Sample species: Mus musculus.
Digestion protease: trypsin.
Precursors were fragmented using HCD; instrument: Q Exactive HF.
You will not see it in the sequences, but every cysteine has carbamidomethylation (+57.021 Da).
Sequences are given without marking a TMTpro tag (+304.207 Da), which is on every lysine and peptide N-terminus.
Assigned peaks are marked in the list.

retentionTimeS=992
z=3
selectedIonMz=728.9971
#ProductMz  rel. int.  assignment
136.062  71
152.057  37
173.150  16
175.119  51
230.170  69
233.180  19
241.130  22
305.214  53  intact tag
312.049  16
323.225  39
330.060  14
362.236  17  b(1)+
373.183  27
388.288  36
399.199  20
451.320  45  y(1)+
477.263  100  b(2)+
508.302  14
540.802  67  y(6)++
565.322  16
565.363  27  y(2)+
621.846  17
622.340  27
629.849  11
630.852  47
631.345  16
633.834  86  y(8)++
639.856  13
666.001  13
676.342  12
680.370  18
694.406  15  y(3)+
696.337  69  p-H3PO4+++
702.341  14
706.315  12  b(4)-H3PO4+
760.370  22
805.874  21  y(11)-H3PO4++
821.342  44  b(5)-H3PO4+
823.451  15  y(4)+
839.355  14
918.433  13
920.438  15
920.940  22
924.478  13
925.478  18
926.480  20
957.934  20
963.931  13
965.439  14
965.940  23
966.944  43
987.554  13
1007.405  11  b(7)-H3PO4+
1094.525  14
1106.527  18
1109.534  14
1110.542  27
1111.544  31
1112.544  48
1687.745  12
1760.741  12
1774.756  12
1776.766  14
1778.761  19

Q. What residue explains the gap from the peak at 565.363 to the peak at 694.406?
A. Gap 129.043: glutamate (E), residue mass 129.043.

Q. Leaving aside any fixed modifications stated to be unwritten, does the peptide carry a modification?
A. Modified: yes (phosphorylation on S4).

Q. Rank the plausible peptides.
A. GDCS[Phospho]DGETREENK
Match confidence: almost certain, 99%

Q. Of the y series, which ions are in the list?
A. y1, y2, y3, y4, y6 and y8.